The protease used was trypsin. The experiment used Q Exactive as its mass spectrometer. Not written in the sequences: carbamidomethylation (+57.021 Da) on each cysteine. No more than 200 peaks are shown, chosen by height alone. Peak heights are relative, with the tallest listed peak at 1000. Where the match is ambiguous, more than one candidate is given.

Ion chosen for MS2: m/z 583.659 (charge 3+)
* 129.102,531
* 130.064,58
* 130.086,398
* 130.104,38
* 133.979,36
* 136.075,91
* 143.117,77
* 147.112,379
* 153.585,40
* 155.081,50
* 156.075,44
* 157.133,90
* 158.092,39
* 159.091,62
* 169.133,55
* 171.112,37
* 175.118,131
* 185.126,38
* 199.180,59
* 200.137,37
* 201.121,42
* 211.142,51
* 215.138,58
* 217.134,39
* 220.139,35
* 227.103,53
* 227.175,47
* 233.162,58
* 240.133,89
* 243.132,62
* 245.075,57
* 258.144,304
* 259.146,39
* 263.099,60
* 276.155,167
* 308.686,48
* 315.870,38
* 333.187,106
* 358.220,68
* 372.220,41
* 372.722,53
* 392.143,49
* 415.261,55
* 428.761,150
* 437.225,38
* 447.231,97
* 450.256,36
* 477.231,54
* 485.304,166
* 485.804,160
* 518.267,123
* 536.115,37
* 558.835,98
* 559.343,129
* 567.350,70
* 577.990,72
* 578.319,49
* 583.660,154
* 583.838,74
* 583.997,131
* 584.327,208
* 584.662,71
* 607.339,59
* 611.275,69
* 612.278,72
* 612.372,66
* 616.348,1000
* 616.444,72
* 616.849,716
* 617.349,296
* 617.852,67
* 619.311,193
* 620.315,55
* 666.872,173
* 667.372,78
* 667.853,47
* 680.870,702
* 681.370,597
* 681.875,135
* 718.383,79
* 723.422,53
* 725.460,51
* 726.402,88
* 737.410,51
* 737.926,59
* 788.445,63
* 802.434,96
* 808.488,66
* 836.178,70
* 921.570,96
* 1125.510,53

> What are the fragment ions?
129.102 -> y1-H2O | 130.086 -> y1-NH3 | 130.104 -> y1-H2O iso1 | 147.112 -> y1 | 199.180 -> int IL-CO | 215.138 -> int EI-CO | 227.175 -> int IL | 243.132 -> int EI | 245.075 -> int DE | 258.144 -> y2-H2O | 259.146 -> y2-H2O iso1 | 263.099 -> int FD | 276.155 -> y2 | 372.220 -> b6(2+) | 392.143 -> int FDE | 428.761 -> b7(2+) | 447.231 -> y7(2+) | 485.304 -> b8(2+) | 485.804 -> b8(2+) iso1 | 558.835 -> b9(2+) | 577.990 -> precursor-NH3(3+) | 583.660 -> precursor(3+) | 583.997 -> precursor(3+) iso1 | 584.327 -> precursor(3+) iso2 | 584.662 -> precursor(3+) iso3 | 607.339 -> b10-H2O(2+) | 616.348 -> b10(2+) | 616.849 -> b10(2+) iso1 | 617.349 -> b10(2+) iso2 | 617.852 -> b10(2+) iso3 | 680.870 -> b11(2+) | 681.370 -> b11(2+) iso1 | 681.875 -> b11(2+) iso2 | 726.402 -> b6-NH3 | 737.410 -> b12(2+)

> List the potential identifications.
RRPFSVILFDEIEK
Conf.: 99%